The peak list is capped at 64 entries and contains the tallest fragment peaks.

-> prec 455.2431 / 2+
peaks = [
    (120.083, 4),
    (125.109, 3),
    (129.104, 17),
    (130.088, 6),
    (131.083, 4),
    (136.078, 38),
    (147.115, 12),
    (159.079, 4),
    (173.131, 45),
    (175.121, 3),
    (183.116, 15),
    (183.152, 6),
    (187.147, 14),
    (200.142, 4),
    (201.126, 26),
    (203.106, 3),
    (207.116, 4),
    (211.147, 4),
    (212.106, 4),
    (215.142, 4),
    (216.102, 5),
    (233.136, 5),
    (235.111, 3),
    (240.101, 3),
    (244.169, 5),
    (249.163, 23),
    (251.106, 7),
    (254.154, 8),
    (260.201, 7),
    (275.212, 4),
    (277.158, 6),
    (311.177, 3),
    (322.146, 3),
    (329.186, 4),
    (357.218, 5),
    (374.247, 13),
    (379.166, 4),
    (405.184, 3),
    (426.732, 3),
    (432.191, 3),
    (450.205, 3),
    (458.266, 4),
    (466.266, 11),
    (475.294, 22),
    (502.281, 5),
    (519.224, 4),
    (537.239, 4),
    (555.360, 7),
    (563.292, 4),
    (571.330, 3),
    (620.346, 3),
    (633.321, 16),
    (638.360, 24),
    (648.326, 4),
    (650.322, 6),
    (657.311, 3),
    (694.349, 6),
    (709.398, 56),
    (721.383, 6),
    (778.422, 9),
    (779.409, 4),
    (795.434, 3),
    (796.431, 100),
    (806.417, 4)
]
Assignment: YLMVNNR (more likely than not)
Ion assignments:
- imm. Y, 136.078
- y1, 175.121
- a2, 249.163
- b2, 277.158
- y4, 502.281
- y5, 633.321

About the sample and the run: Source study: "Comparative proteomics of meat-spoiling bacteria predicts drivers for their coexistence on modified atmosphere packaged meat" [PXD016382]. Recorded for this sample: material: bacterial cells; medium: meat simulation medium; time: exponential growth phase. Proteolysis: trypsin. Fragment spectra were generated by HCD and measured on Q Exactive HF-X.